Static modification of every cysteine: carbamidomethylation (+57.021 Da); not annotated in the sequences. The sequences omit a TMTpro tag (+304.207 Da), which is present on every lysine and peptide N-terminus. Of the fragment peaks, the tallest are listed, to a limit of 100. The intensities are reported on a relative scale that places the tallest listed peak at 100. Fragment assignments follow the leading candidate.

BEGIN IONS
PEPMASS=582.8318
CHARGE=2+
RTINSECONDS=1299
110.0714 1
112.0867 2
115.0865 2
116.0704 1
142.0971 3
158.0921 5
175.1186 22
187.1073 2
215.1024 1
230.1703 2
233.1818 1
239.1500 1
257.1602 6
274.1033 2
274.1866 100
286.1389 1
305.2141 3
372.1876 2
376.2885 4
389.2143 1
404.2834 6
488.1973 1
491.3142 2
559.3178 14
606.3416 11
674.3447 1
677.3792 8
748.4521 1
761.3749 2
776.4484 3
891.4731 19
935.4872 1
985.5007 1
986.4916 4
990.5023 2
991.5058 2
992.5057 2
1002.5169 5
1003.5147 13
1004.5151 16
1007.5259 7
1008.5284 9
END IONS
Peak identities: 175.1186 is y1 +R, 274.1866 is y2 +V, 389.2143 is y3 +D, 559.3178 is y5 +AV, 674.3447 is y6 +D, 761.3749 is y7 +S, 404.2834 is b1 +V, 491.3142 is b2 +S, 606.3416 is b3 +D, 677.3792 is b4 +A, 776.4484 is b5 +V, 891.4731 is b6 +D, 158.0921 is y1-NH3, 257.1602 is y2-NH3, 372.1876 is y3-NH3, 376.2885 is a1, 748.4521 is a5, 187.1073 is internal VD-CO, 215.1024 is internal VD, 274.1033 is internal SDA, 286.1389 is internal DAV, 112.0867 is imm R-NH3, 305.2141 is whole tag
Best hit: VSDAVDVR, high, 99%
PTMs: only the fixed ones
Calculated monoisotopic mass: 1163.6471 Da
Bonds covered: 7 of 7
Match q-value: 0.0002
Taxon: Homo sapiens
Measured neutral mass: 1163.649 Da
Residues whose order the peaks leave open: none

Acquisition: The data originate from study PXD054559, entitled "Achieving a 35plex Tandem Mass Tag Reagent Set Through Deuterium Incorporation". The sample was obtained from Homo sapiens. Sample conditions: material: cells. The digest was prepared with trypsin. Ion dissociation was performed by HCD.